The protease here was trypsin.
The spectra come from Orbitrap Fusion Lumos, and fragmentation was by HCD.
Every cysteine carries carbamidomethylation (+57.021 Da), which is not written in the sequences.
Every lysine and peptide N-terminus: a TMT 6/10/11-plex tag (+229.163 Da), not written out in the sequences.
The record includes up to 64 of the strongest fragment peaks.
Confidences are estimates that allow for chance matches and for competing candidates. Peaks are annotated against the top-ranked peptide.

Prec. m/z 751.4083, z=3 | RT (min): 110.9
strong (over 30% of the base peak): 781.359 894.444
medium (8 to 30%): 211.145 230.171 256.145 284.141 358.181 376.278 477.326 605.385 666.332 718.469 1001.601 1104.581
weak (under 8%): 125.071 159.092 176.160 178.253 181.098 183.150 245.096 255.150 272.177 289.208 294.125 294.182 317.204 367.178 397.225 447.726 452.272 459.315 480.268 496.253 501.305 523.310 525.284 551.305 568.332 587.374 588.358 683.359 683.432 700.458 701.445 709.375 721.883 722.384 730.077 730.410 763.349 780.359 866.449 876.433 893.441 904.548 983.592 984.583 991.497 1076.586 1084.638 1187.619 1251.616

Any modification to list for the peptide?
Reportable modification: yes; oxidation on M9.

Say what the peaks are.
376.28,y1
477.33,y2
605.39,y3
718.47,y4
904.55,y5
1001.60,y6
501.31,y6++
317.20,b1
480.27,b2
551.31,b3
666.33,b4
781.36,b5
894.44,b6
991.50,b7
1104.58,b8
1251.62,b9
459.32,y2-H2O
587.37,y3-H2O
588.36,y3-NH3
700.46,y4-H2O
701.45,y4-NH3
983.59,y6-H2O
984.58,y6-NH3
1084.64,y7-CH4SO
763.35,b5-H2O
876.43,b6-H2O
1187.62,b9-CH4SO
289.21,a1
452.27,a2
523.31,a3
866.45,a6
1076.59,a8
730.08,p-CH4SO+++
183.15,int(LP-CO)
211.15,int(LP)
245.10,int(M(+15.99)P)
256.15,int(PW-CO)
284.14,int(PW)
358.18,int(PLM(+15.99))
397.23,int(PWL)
525.28,int(PWLQ)
159.09,Imm-W
230.17,whole tag
730.41,p-CH4SO+++ M+1

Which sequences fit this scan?
SYADDLPLM(+15.99)PWLQTK
How sure: 0.99